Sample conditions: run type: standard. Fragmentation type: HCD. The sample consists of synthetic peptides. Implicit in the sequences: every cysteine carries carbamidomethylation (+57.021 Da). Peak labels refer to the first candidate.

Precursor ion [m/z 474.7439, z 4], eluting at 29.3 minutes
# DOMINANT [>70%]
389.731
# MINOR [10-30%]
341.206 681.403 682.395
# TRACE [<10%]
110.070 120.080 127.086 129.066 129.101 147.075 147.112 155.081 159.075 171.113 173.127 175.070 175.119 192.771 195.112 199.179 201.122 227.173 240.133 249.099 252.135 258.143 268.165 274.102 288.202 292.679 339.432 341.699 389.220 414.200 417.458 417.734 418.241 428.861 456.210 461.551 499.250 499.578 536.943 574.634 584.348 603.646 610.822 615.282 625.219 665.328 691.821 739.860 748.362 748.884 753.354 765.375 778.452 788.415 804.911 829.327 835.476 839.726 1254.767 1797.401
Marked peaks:
110.070 → H immonium
120.080 → F immonium
129.101 → y1-H2O
147.075 → a2
147.112 → y1
175.070 → b2
461.551 → y12+++
499.250 → y13+++
536.943 → y14+++
574.634 → y15+++
603.646 → y16+++
691.821 → y12++
739.860 → y13-NH3++
748.362 → y13++
765.375 → y7
804.911 → y14++
Assignment: SSLIIHQQSHTGESPFK
Match confidence: strong
Calculated monoisotopic mass: 1894.9537 Da | Precursor mass error: -3.8 ppm | Explained intensity: 18% | Precursor neutral mass: 1894.946 Da | Stretches of unproven order: H6-H10, T11-F16